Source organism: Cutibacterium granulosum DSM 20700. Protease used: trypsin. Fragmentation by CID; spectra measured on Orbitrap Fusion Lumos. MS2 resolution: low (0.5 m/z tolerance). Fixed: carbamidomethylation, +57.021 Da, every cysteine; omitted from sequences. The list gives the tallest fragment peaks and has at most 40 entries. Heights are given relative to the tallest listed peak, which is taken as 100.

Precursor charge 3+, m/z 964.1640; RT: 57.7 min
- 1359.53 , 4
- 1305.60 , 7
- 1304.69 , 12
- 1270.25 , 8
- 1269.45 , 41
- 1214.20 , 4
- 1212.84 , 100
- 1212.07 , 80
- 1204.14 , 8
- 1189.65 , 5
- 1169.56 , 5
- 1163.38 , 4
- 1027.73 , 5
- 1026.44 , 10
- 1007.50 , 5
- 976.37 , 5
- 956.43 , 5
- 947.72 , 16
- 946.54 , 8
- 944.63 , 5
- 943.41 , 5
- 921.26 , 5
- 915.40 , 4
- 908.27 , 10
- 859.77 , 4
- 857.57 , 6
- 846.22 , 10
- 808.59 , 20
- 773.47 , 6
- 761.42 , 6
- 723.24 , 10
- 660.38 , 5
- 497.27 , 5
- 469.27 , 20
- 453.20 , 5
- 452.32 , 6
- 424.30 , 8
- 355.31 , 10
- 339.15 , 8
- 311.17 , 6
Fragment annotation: y6+ 660.38; y9+ +PLH 1007.50; y13++ 723.24; y16++ +AAM 859.77; y19++ +TTM 1026.44; y21++ +NC 1163.38; y22++ +P 1212.07; y23+++ +N 846.22; b4+ 355.31; b5+ +N 469.27; b5-NH3+ 452.32
Top hit: GIIANPNCTTMAAMPVLKPLHDEAGLR
Chance of being right: 0.90
Other possibilities: none found
Molecular formula: C124H208N36O37S3
Monoisotopic mass: 2889.4663 Da
Precursor mass error: +1.3 ppm
Bond coverage: 8 of 26
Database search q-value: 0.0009
Protein match: Aspartate-semialdehyde dehydrogenase (asd, U1EYL2)
Stretches of unproven order: G1-A4, N7-C8, T9-M11, A12-M14, P15-K18, P19-H21, D22-R27